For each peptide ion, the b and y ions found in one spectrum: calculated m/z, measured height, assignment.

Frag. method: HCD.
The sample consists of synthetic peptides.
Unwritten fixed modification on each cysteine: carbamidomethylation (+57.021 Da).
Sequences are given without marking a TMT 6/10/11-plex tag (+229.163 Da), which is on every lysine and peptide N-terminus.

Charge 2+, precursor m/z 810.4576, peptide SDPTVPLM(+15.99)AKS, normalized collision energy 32
317.202;6 = b1,
432.229;100 = b2,
446.262;1 = y6²⁺,
463.308;5 = y2,
529.282;1 = b3,
534.345;6 = y3,
630.330;11 = b4,
681.380;2 = y4,
729.398;32 = b5,
757.936;9 = b10²⁺,
891.517;22 = y6,
939.535;3 = b7,
990.586;2 = y7,
1188.686;18 = y9,
1303.713;1 = y10

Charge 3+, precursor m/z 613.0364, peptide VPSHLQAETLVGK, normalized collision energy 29
325.695;40 = b4²⁺,
329.239;8 = b1,
376.276;12 = y1,
382.237;29 = b5²⁺,
433.297;100 = y2,
446.266;84 = b6²⁺,
481.785;57 = b7²⁺,
513.323;6 = b3,
532.366;89 = y3,
546.306;88 = b8²⁺,
594.363;1 = y9²⁺,
596.830;76 = b9²⁺,
645.450;36 = y4,
650.382;24 = b4,
653.372;31 = b10²⁺,
702.906;23 = b11²⁺,
731.417;4 = b12²⁺,
746.497;39 = y5,
754.935;4 = y12²⁺,
763.466;17 = b5,
875.540;22 = y6,
891.525;2 = b6,
946.577;24 = y7,
1074.636;8 = y8,
1091.605;1 = b8

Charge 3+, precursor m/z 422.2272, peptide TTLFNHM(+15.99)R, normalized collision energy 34
175.119;13 = y1,
230.110;5 = y3²⁺,
287.132;2 = y4²⁺,
322.154;7 = y2,
331.218;17 = b1,
360.666;1 = y5²⁺,
432.266;100 = b2,
459.213;10 = y3,
472.264;2 = b6²⁺,
545.350;75 = b3,
573.256;10 = y4,
692.418;17 = b4,
720.325;3 = y5,
806.461;10 = b5